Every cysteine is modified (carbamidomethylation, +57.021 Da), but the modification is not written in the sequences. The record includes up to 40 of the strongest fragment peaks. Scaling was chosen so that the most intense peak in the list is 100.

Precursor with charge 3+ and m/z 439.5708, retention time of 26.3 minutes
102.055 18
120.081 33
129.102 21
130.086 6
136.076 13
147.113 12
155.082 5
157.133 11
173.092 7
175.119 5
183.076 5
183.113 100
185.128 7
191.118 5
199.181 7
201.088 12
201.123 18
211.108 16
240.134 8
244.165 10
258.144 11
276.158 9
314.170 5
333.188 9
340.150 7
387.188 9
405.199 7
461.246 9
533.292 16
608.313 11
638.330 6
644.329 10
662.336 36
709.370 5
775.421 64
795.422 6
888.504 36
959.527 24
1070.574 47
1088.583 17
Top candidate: EVEALLEKEEK
Reliability: very strong, 99%
Modified residues: none | Theoretical neutral mass: 1315.6871 Da | Matched intensity: 62% | Bonds covered: 8 of 10 | Protein match: Bis(5'-adenosyl)-triphosphatase (SMACR_00924, A0A8S8ZTG0) | Location: 239-249 | Species: Sordaria macrospora | Neutral mass: 1315.691 Da | Residues whose order the peaks leave open: E1-V2, E3-A4
Fragment assignments: 102.055 a_1, 129.102 y_1-H2O, 130.086 y_1-NH3, 147.113 y_1, 157.133 internal AL-CO, 173.092 internal EA-CO, 183.076 internal EA-H2O, 185.128 internal AL, 201.088 internal EA, 201.123 a_2, 211.108 b_2-H2O, 258.144 y_2-H2O, 276.158 y_2, 314.170 internal EAL, 340.150 b_3-H2O, 387.188 y_3-H2O, 405.199 y_3, 533.292 y_4, 644.329 y_5-H2O, 662.336 y_5, 775.421 y_6, 888.504 y_7, 1070.574 y_9-H2O, 1088.583 y_9

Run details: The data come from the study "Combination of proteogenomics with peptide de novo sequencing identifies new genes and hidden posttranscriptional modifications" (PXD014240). Source organism: Sordaria macrospora. Sample conditions: strain: R19027 (wild type); genotype: wild type; genome: PRJNA391581; material: mycelium; time: 7 days; medium: BMM liquid medium; method: trypsin digestion, pH 8. Protein digestion was performed with trypsin.